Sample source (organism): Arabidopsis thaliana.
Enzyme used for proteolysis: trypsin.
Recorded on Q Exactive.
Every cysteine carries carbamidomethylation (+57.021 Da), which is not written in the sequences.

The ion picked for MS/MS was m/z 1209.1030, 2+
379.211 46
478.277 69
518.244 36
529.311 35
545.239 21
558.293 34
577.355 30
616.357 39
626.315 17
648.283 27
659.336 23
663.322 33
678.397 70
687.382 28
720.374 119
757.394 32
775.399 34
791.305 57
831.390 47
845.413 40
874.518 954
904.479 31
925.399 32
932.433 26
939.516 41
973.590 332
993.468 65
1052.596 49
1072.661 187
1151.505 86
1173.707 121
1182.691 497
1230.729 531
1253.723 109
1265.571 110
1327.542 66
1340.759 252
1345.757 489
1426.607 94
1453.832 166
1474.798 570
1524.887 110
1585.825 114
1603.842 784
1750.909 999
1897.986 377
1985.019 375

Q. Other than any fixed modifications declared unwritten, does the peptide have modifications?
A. No modifications to list.

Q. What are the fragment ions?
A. 379.211 y3, 478.277 y4, 577.355 y5, 678.397 y6, 874.518 y8, 973.590 y9, 1072.661 y10, 1173.707 y11, 1230.729 y12, 1345.757 y13, 1474.798 y14, 1603.842 y15, 1750.909 y16, 1897.986 y17, 1985.019 y18, 1585.825 y15-18, 925.399 b8-18, 1327.542 b12-18, 1426.607 b13-18

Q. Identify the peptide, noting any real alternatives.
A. LGMMSFFEEDGTVVPVTVVGFR
Certainty: 0.99